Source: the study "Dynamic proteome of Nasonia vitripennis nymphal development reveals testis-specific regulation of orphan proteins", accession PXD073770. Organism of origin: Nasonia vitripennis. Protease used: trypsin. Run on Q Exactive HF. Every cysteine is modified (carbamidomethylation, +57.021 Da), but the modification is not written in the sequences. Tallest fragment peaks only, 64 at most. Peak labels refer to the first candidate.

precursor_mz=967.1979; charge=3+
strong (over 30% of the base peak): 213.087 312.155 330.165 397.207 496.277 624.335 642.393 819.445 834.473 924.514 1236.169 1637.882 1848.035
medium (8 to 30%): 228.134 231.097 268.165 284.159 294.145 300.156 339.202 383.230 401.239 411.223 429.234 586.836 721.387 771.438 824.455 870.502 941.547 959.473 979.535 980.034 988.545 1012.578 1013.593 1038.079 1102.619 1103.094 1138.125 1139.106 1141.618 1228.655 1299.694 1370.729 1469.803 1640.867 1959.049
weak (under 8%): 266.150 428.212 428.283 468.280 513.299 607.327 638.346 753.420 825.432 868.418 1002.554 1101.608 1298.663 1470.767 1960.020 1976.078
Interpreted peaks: 213.087 b2-H2O; 228.134 int. VQ; 231.097 b2; 268.165 int. PVA; 300.156 int. VAE; 312.155 b3-H2O; 330.165 b3; 339.202 int. QPI; 397.207 int. PVAE; 401.239 a4; 411.223 b4-H2O; 428.212 int. AEVQ; 429.234 b4; 496.277 int. PVAEV; 624.335 int. PVAEVQ; 642.393 y6; 753.420 y7-H2O; 771.438 y7; 819.445 y17^2; 825.432 b8; 870.502 y8; 924.514 b9; 941.547 y9; 979.535 y20-H2O^2; 980.034 y20-NH3^2; 988.545 y20^2; 1012.578 y10; 1038.079 y21^2; 1102.619 y22^2; 1138.125 y23^2; 1141.618 y11; 1228.655 y12; 1236.169 y25^2; 1299.694 y13; 1370.729 y14; 1469.803 y15; 1637.882 y17; 1848.035 y19; 1959.049 b20; 1976.078 y20
Possible peptides: {"ETVVPVAEVQPIPAVAASEAAVEPAQAKK": "secure, 99%"}
Chemical formula: C129H215N33O42; Calculated monoisotopic mass: 2898.5702 Da; Matched intensity: 83%; Backbone bonds with an ion: 19 of 28; Measured neutral mass: 2898.572 Da